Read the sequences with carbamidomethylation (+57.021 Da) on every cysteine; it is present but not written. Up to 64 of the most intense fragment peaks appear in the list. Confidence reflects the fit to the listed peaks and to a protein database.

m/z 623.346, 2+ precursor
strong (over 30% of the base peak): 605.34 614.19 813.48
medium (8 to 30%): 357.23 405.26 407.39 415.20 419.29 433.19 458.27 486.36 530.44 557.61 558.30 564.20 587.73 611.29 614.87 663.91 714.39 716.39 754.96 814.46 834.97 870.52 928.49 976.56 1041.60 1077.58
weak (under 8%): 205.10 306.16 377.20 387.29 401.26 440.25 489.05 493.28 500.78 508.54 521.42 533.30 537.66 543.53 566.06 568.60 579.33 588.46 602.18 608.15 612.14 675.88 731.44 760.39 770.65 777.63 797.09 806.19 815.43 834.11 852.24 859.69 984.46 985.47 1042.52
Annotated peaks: 813.48 [y7] | 614.19 [precursor-H2O²⁺] | 814.46 [y7+i] | 530.44 [y9-H2O²⁺ or b5] | 407.39 [y7²⁺] | 433.19 [b4] | 976.56 [y8] | 405.26 [a4] | 415.20 [b4-H2O] | 1077.58 [y9] | 486.36 [y4] | 716.39 [y6] | 387.29 [y3] | 760.39 [b7]
Best hit: APTYPTEVRVL
Confidence in the match: confident
Mods: none
Theoretical neutral mass: 1244.6765 Da
Matched intensity: 36%
Cleavages seen: 6 of 10
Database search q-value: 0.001
From protein: Protocadherin Fat 4 (FAT4, Q6V0I7)
Protein positions: 114-124
Measured neutral mass: 1244.677 Da
Cleavage: one end was not made by the enzyme

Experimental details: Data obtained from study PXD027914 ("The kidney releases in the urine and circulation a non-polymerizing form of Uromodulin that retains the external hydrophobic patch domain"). The sample was obtained from Homo sapiens. The sample: method: Orbitrap Fusion Lumos, chymotrypsin digest, CID. Digestion enzyme: chymotrypsin. Peptides were fragmented with CID. Fragments were measured at unit resolution, so match them within 0.5 m/z.